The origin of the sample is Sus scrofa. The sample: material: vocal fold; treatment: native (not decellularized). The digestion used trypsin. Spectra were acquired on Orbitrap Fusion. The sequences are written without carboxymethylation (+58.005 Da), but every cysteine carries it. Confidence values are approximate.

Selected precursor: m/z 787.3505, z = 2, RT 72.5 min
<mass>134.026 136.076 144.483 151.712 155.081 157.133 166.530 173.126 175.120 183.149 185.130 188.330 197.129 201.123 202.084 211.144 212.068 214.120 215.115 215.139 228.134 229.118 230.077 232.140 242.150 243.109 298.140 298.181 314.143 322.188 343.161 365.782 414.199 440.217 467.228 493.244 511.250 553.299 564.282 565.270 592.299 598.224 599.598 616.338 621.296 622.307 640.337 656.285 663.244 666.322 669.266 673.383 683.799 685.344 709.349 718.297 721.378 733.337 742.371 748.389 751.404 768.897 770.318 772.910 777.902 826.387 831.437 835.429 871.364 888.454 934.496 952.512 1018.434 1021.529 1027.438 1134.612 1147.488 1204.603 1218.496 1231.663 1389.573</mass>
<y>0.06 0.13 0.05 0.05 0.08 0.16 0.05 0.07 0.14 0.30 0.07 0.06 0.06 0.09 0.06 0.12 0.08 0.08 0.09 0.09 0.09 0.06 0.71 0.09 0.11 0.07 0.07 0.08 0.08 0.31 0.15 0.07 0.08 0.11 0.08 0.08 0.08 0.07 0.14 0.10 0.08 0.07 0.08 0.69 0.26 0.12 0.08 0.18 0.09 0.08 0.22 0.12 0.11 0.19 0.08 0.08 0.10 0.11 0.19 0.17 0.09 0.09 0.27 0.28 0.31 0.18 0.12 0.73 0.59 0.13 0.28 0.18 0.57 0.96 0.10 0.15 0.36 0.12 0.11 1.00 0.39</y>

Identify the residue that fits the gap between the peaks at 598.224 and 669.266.
Gap of 71.042 observed, consistent with residue mass 71.037 for alanine (A).

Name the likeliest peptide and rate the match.
ALGGGAEFTTACDFR
Confidence: 0.99

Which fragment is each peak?
157.133 (a_2), 175.120 (y_1), 185.130 (b_2), 228.134 (internal LGG), 242.150 (b_3), 243.109 (internal GGGA), 322.188 (y_2), 598.224 (y_4), 669.266 (y_5), 770.318 (y_6), 871.364 (y_7), 1018.434 (y_8), 1147.488 (y_9), 1218.496 (y_10), 1389.573 (y_13)

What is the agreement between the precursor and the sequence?
Compared with the calculated m/z (787.3512), the error amounts to -0.9 ppm.

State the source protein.
Ethylmalonyl-CoA decarboxylase (ECHDC1, A0A4X1UC77), residues 157 to 171.